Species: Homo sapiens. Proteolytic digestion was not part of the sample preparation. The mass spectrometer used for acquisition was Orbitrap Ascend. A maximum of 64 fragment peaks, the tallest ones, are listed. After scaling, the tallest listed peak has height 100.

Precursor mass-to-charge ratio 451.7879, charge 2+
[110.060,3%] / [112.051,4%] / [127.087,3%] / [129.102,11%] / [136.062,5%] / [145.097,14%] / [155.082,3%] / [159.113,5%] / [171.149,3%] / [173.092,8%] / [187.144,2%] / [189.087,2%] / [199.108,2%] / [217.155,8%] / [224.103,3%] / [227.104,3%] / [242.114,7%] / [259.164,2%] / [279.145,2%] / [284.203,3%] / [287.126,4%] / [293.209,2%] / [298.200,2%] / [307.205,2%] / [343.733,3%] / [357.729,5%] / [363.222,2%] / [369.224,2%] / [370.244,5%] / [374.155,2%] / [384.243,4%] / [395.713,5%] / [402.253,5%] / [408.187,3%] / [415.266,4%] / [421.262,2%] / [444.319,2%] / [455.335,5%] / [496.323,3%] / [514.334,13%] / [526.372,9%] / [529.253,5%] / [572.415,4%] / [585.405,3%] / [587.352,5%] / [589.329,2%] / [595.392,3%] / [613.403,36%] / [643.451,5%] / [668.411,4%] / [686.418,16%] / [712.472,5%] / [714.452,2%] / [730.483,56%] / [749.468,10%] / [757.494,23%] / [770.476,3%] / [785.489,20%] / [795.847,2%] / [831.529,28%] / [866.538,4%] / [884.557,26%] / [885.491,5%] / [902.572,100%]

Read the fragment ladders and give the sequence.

The precursor is at m/z 451.7879, its charge is 2+, and its neutral mass is 901.561 Da.

From the C-terminus, the y series, with water plus one proton (19.018) as its origin:
y2 217.155: +198.137 = perhaps V + V
y4 444.319: +227.164 = tentatively K + V, order unknown
y5 572.415: +128.096 = K
y6 643.451: +71.036 = A
y7 730.483: +87.032 = S
y8 831.529: +101.046 = T
MH+ minus the last y ion: 71.04 = A

The b series goes from the N-terminus, and its starting value is a proton (1.007):
b2 173.092: +172.085 = tentatively A + T, order unknown
b(n) 587.352: +414.260 = an unresolved gap
b(n) 686.418: +99.066 = V
b(n) 785.489: +99.071 = V
The last b ion falls 99.07 short of MH+ minus water, which corresponds to V

From b 587.352, y 444.319 and the neutral mass: 128.10 = K

The matching sequence is ATSAKKVVV, which has a calculated mass of 901.560 Da.

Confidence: 99%
What each peak is: 902.572 prec+; 730.483 y7+; 831.529 y8+; 757.494 a8+; 785.489 b8+; 686.418 b7+; 145.097 a2+; 173.092 b2+; 217.155 y2+; 242.114 b3-H2O+; 587.352 b6+; 712.472 y7-H2O+; 455.335 KKVV internal; 643.451 y6+; 572.415 y5+; 384.243 b8-H2O++; 415.266 SAKK internal; 668.411 b7-H2O+; 155.082 b2-H2O+; 444.319 y4+